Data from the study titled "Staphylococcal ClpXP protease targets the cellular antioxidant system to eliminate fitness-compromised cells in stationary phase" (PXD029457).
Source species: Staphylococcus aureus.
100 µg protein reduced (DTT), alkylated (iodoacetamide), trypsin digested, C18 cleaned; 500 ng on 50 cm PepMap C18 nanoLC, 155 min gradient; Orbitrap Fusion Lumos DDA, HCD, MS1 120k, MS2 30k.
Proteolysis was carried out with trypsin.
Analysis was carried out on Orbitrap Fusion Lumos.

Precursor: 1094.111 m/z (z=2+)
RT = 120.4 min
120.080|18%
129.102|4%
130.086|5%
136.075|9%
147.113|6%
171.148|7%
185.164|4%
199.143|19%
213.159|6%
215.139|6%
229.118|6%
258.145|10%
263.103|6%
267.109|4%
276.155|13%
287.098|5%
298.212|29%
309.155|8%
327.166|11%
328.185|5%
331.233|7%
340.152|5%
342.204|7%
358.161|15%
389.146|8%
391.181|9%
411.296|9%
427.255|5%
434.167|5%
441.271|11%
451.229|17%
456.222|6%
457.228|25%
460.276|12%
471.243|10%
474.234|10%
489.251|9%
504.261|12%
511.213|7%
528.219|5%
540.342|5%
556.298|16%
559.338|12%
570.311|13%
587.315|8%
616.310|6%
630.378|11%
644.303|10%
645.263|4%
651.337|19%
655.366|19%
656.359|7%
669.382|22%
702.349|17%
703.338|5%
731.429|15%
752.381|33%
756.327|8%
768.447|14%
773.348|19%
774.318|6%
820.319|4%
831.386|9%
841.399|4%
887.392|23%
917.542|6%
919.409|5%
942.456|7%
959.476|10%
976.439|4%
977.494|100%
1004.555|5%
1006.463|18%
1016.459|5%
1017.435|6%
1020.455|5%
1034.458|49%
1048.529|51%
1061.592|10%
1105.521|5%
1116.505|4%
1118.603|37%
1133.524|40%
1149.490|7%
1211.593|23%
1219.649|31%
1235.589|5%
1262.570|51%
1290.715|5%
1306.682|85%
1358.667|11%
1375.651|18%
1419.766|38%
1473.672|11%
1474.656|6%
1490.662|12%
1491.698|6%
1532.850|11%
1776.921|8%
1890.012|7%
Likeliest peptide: VVVIEDLISTGGSSVTAVEALK
Match confidence: near certain
Mods: none
Calculated monoisotopic mass: 2186.2046 Da
Share of listed intensity explained: 34%
Backbone bonds with an ion: 16 of 21
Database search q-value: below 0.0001
Species: Staphylococcus aureus
Neutral mass: 2186.207 Da
Residues the ladder does not order: S13-V15, A20-L21
Peak assignments: 129.10 y1-H2O | 130.09 y1-NH3 | 147.11 y1 | 171.15 a2 | 199.14 b2 | 298.21 b3 | 331.23 y3 | 340.15 int(IED-H2O) | 342.20 int(VIE) | 358.16 int(IED) | 411.30 b4 | 441.27 int(VVIE) | 457.23 int(VIED) | 460.28 y4 | 471.24 int(IEDL) | 540.34 b5 | 559.34 y5 | 630.38 y6 | 655.37 b6 | 731.43 y7 | 768.45 b7 | 1004.56 y10 | 1118.60 y12 | 1219.65 y13 | 1306.68 y14 | 1419.77 y15 | 1532.85 y16 | 1776.92 y18 | 1890.01 y19
Probably co-isolated: LTYEHENFVELDNGFDFYAPQTFLDEK/3 at m/z 1094.50, with 215.14 b2 | 276.16 y2 | 391.18 y3 | 644.30 b5 | 651.34 y5 | 752.38 y6 | 773.35 b6 | 887.39 b7 | 977.49 y8 | 1034.46 b8 | 1048.53 y9 | 1133.52 b9 | 1211.59 y10 | 1262.57 b10 | 1358.67 y11 | 1375.65 b11